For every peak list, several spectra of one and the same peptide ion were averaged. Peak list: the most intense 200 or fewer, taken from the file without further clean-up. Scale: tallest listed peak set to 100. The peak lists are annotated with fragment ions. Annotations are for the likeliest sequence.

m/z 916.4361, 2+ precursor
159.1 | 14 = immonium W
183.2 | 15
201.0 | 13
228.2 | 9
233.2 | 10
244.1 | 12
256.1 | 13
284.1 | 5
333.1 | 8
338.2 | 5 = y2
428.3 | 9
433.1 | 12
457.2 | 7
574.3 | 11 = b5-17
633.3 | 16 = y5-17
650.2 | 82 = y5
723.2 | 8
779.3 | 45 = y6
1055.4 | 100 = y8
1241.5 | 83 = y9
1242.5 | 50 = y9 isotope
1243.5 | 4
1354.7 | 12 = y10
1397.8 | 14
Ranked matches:
- YAENLWYIEPNTYR (prob. 90%)
Mods: none; Calculated monoisotopic mass: 1830.8577 Da; Explained intensity: 75%; Bonds covered: 6 of 13; Residues the ladder does not order: Y1-N4, Y7-I8, P10-T12, Y13-R14

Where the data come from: The sample originates from Zea mays. Precursors were fragmented using HCD. Fragment m/z values are accurate only to about 0.5.